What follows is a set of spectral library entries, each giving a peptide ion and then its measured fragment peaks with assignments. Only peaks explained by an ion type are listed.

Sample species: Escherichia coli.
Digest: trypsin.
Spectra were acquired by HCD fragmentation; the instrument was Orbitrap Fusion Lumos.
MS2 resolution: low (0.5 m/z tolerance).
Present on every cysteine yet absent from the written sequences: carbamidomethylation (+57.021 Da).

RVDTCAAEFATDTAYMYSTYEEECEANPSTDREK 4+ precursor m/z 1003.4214
120.17 ... 69 = imm F
129.15 ... 15 = a1 or y1-H2O
136.14 ... 38 = imm Y
352.23 ... 11 = b6++
371.25 ... 19 = b3
432.27 ... 19 = y3
452.41 ... 20 = b8++
525.73 ... 13 = b9++
561.48 ... 13 = b10++
632.37 ... 11 = b5
648.28 ... 8 = y5
703.38 ... 36 = b6
704.35 ... 19 = b6 iso1
735.41 ... 7 = y6
774.44 ... 33 = b7
775.50 ... 15 = b7 iso1
832.50 ... 52 = y7
833.50 ... 27 = y7 iso1
875.47 ... 19 = a8
903.49 ... 100 = b8
904.48 ... 55 = b8 iso1
946.57 ... 20 = y8
947.55 ... 7 = y8 iso1
979.64 ... 10 = y16++
1017.54 ... 13 = y9
1050.53 ... 22 = b9
1104.70 ... 20 = y18++
1121.54 ... 24 = b10
1122.55 ... 19 = b10 iso1
1128.63 ... 7 = y10-H2O
1146.63 ... 7 = y10
1306.59 ... 9 = y11
Reliability: high, 99%

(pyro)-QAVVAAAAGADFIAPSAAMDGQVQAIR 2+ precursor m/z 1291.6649
112.03 ... 7 = b1
175.19 ... 34 = y1
270.14 ... 7 = y2-H2O
282.19 ... 8 = b3
288.29 ... 8 = y2
341.24 ... 5 = y3-H2O
342.28 ... 7 = y3-NH3
353.22 ... 19 = a4
359.29 ... 9 = y3
381.21 ... 59 = b4
382.27 ... 11 = b4 iso1
424.25 ... 6 = a5
452.27 ... 100 = b5
453.24 ... 36 = b5 iso1
487.29 ... 9 = y4
523.32 ... 96 = b6
524.32 ... 27 = b6 iso1
586.37 ... 9 = y5
587.39 ... 5 = y5 iso1
594.33 ... 62 = b7
595.31 ... 17 = b7 iso1
665.33 ... 20 = b8
666.38 ... 7 = b8 iso1
696.38 ... 9 = y6-H2O
722.38 ... 18 = b9
723.46 ... 6 = b9 iso1
771.49 ... 57 = y7
772.47 ... 27 = y7 iso1
793.46 ... 6 = b10
1017.64 ... 5 = y9
1088.59 ... 7 = y10
1246.74 ... 5 = y12
1343.74 ... 48 = y13
1344.73 ... 34 = y13 iso1
1414.74 ... 30 = y14
1415.75 ... 24 = y14 iso1
1527.88 ... 7 = y15
1528.87 ... 5 = y15 iso1
Reliability: fairly high, 90%

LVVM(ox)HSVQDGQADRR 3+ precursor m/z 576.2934
110.19 ... 17 = imm H
166.15 ... 59 = y2++
175.18 ... 56 = y1
185.20 ... 81 = a2
213.19 ... 51 = b2
312.25 ... 16 = b3
331.26 ... 27 = y2
351.83 ... 45 = y6++
423.78 ... 40 = y11+++
473.44 ... 22 = y8++
513.42 ... 19 = b9++
517.48 ... 19 = y4
566.50 ... 82 = y10++
635.05 ... 100 = y11++
702.48 ... 17 = y6
703.41 ... 9 = y6 iso1
708.54 ... 33 = y12++
758.06 ... 36 = y13++
Reliability: high, 99%

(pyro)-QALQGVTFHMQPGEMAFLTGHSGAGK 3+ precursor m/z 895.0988
110.25 ... 66 = imm H
120.20 ... 98 = imm F
129.16 ... 100 = y1-H2O
147.17 ... 36 = y1
155.13 ... 51 = a2
183.23 ... 39 = b2
268.21 ... 39 = a3
296.21 ... 50 = b3
332.31 ... 35 = y4
419.33 ... 55 = y5
424.32 ... 41 = b4
481.32 ... 79 = b5
556.34 ... 54 = y6
613.42 ... 48 = y7
714.45 ... 71 = y8
827.58 ... 45 = y9
974.64 ... 46 = y10
1224.68 ... 59 = b11
1225.69 ... 43 = b11 iso1
Reliability: high, 99%

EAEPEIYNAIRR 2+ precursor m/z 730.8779
136.10 ... 7 = imm Y
157.15 ... 3 = y1-H2O
173.13 ... 10 = a2
175.16 ... 31 = y1
183.20 ... 13 = b2-H2O
201.16 ... 15 = b2
312.17 ... 7 = b3-H2O
330.11 ... 7 = b3
444.49 ... 4 = y3
453.41 ... 19 = y7++
498.36 ... 4 = y4-NH3
515.36 ... 3 = y4
556.32 ... 4 = b5
566.53 ... 100 = y9++
612.45 ... 8 = y5-NH3
622.01 ... 8 = y10-H2O++
631.04 ... 11 = y10++
666.62 ... 23 = y11++
722.17 ... 50 = prec-H2O++
775.48 ... 14 = y6-NH3
776.47 ... 5 = y6-NH3 iso1
792.53 ... 7 = y6
793.46 ... 3 = y6 iso1
888.55 ... 10 = y7-NH3
889.54 ... 3 = y7-NH3 iso1
905.56 ... 3 = y7
1114.66 ... 16 = y9-NH3
1115.62 ... 6 = y9-NH3 iso1
1131.70 ... 9 = y9
1132.76 ... 5 = y9 iso1
1286.74 ... 5 = b11
Reliability: high, 99%